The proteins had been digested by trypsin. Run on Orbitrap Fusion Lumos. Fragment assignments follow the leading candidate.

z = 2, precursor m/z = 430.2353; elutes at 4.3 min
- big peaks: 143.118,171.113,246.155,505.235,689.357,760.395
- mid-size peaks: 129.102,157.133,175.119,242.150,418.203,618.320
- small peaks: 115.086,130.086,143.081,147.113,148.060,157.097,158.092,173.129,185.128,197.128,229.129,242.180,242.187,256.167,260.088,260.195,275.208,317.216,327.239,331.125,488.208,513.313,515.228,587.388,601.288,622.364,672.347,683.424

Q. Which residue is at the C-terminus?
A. R = arginine.

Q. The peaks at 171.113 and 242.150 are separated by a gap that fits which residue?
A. The interval measures 71.037 and matches alanine (A), residue mass 71.037.

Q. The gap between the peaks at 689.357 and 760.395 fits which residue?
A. Subtraction gives 71.038, which matches the residue mass of alanine (A) (71.037).

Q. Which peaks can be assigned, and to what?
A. 689.36 (y7) | 246.16 (y2) | 505.24 (y5) | 171.11 (b2) | 143.12 (a2) | 760.40 (y8) | 618.32 (y6) | 242.15 (b3) | 157.13 (internal AL-CO) | 175.12 (y1) | 418.20 (y4) | 229.13 (y2-NH3) | 488.21 (y5-NH3) | 158.09 (y1-NH3) | 331.13 (internal SGDA) | 185.13 (internal AL) | 260.09 (internal SGD) | 115.09 (internal AA-CO) | 601.29 (y6-NH3) | 143.08 (internal AA) | 256.17 (internal AAL)

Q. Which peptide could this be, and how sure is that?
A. VAALSGDAR
Reliability: 99%